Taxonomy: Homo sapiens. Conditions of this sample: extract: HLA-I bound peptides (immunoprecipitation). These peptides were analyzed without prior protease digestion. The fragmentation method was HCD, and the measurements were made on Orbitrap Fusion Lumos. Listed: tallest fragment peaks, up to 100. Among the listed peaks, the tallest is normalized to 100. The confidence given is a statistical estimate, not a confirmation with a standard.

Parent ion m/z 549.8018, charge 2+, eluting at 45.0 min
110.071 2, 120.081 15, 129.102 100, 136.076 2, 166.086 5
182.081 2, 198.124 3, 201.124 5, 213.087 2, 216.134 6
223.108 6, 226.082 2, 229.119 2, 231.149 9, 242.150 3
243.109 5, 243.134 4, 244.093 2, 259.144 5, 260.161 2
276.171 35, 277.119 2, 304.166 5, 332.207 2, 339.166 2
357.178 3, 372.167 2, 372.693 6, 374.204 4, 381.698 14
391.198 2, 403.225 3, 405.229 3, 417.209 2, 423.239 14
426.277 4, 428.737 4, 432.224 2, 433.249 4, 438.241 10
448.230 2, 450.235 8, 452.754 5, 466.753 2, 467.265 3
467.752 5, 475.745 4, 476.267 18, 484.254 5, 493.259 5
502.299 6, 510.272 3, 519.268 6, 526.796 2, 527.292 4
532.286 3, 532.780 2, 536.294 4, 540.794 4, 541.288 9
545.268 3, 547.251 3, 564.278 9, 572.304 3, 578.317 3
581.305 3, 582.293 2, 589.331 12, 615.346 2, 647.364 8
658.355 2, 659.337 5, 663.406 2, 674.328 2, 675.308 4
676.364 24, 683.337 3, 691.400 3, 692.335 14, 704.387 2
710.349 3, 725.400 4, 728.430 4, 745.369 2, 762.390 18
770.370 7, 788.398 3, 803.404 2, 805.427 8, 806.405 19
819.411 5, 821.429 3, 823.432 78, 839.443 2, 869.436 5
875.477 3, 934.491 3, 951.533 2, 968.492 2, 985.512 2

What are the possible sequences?
FKFSSKNQL
P(correct): 99%

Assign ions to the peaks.
120.081 immonium F, 198.124 internal SK-H2O, 216.134 internal SK, 242.150 y2-H2O, 243.109 internal NQ, 243.134 y2-NH3, 259.144 b2-NH3, 260.161 y2, 276.171 b2, 357.178 y3-NH3, 374.204 y3, 405.229 b3-H2O, 417.209 internal SSKN, 423.239 b3, 450.235 internal KFSS, 467.265 y8-H2O(2+), 467.752 y8-NH3(2+), 475.745 b8-NH3(2+), 476.267 y8(2+), 484.254 b8(2+), 502.299 y4, 510.272 b4, 540.794 parent-H2O(2+), 541.288 parent-NH3(2+), 572.304 y5-NH3, 589.331 y5, 658.355 y6-H2O, 659.337 y6-NH3, 676.364 y6, 725.400 b6, 805.427 y7-H2O, 806.405 y7-NH3, 821.429 b7-H2O, 823.432 y7, 839.443 b7, 951.533 y8

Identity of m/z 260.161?
m/z 260.161 = y2; the last 2 residues (QL), charge 1+.

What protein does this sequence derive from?
Protein mono-ADP-ribosyltransferase PARP14 (PARP14, Q460N5), residues 1153 to 1161.